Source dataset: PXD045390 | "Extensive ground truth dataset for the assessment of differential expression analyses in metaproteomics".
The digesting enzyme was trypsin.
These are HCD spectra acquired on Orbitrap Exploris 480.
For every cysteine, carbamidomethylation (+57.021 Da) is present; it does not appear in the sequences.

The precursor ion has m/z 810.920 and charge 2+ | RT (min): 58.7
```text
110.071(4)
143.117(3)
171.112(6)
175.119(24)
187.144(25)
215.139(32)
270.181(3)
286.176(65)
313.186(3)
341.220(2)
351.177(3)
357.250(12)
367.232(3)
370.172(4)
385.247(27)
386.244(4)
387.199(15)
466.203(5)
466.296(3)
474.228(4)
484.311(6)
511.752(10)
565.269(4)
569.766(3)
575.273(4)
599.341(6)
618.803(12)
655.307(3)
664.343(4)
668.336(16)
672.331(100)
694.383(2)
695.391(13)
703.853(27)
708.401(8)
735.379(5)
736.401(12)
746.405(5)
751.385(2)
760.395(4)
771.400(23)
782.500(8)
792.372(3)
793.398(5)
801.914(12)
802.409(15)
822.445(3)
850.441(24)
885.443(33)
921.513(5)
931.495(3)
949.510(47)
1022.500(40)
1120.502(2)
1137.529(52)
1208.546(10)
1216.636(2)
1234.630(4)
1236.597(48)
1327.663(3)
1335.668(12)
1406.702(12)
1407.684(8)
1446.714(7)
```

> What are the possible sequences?
1) TLAVVDHNVPTSPDR, secure

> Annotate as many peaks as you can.
672.33 -> y6; 286.18 -> b3; 1137.53 -> y10; 1236.60 -> y11; 949.51 -> b9; 1022.50 -> y9; 885.44 -> y8; 215.14 -> b2; 385.25 -> b4; 703.85 -> y13²⁺; 187.14 -> a2; 850.44 -> b8; 175.12 -> y1; 771.40 -> y7; 668.34 -> y12²⁺; 387.20 -> y3; 802.41 -> parent-NH3²⁺; 801.91 -> parent-H2O²⁺; 1406.70 -> y13; 618.80 -> y11²⁺; 357.25 -> a4; 1335.67 -> y12; 736.40 -> b7; 511.75 -> y9²⁺; 708.40 -> a7; 1446.71 -> b14; 599.34 -> b6; 484.31 -> b5; 171.11 -> AV internal; 466.20 -> VDHN internal; 921.51 -> a9; 575.27 -> y5; 474.23 -> y4; 1234.63 -> b12; 370.17 -> y3-NH3; 760.40 -> y14²⁺; 110.07 -> imm(H); 822.45 -> a8; 931.50 -> b9-H2O; 351.18 -> HNV internal; 143.12 -> AV-CO internal; 655.31 -> y6-NH3; 367.23 -> b4-H2O; 270.18 -> AVV internal; 751.39 -> y14-H2O²⁺; 1216.64 -> b12-H2O; 1120.50 -> y10-NH3

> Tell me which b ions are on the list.
b2, b3, b4, b5, b6, b7, b8, b9, b12 and b14.

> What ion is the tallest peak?
m/z 672.331: y6, the last 6 residues (PTSPDR), charge 1+.

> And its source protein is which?
3-isopropylmalate dehydratase large subunit (leuC, Q1MAJ9, Rhizobium johnstonii), residues 59 to 73 (not unique: other genes encoding it, 1).

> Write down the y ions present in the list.
y1, y3, y4, y5, y6, y7, y8, y9, y10, y11, y12, y13 and y14.